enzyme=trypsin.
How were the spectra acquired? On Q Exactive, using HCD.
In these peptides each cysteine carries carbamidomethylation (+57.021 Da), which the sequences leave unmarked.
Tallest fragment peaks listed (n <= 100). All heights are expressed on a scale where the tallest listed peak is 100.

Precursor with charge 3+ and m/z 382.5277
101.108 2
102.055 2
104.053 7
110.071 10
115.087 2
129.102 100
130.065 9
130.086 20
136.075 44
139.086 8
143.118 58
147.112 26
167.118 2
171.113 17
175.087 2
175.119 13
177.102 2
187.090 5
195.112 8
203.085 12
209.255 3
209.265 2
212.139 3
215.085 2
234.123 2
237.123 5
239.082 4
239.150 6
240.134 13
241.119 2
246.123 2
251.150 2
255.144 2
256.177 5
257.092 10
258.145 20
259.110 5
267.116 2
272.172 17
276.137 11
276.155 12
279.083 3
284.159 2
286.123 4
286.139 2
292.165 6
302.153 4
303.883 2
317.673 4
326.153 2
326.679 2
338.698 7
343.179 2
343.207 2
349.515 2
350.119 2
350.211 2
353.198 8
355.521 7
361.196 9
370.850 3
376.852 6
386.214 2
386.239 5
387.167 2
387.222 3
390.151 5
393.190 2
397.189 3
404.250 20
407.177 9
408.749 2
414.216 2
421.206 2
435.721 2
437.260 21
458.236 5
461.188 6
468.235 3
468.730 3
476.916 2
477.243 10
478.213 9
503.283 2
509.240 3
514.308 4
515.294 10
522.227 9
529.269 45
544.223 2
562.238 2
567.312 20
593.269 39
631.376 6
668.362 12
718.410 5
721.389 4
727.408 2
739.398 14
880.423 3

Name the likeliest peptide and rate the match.
  KM(ox)MATYKEK (very strong, 99%)

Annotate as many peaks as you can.
147.11 [y(1)], 276.16 [y(2)], 404.25 [y(3)], 567.31 [y(4)], 284.16 [y(4)^2], 668.36 [y(5)], 739.40 [y(6)], 509.24 [y(8)^2], 276.14 [b(2)], 407.18 [b(3)], 478.21 [b(4)], 129.10 [y(1)-H2O], 130.09 [y(1)-NH3], 258.15 [y(2)-H2O], 386.24 [y(3)-H2O], 387.22 [y(3)-NH3], 721.39 [y(6)-H2O], 361.20 [y(6)-H2O^2], 477.24 [y(8)-CH4SO^2], 212.14 [b(2)-CH4SO], 259.11 [b(2)-NH3], 343.18 [b(3)-CH4SO], 390.15 [b(3)-NH3], 414.22 [b(4)-CH4SO], 461.19 [b(4)-NH3], 562.24 [b(5)-NH3], 101.11 [a(1)], 376.85 [p-NH3^3], 350.12 [M(ox)MA internal], 421.21 [YKE internal], 102.06 [immonium E], 104.05 [immonium M], 136.08 [immonium Y]

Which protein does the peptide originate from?
Succinate dehydrogenase [ubiquinone] iron-sulfur subunit, mitochondrial (SDHB, P21912), residues 268 to 276.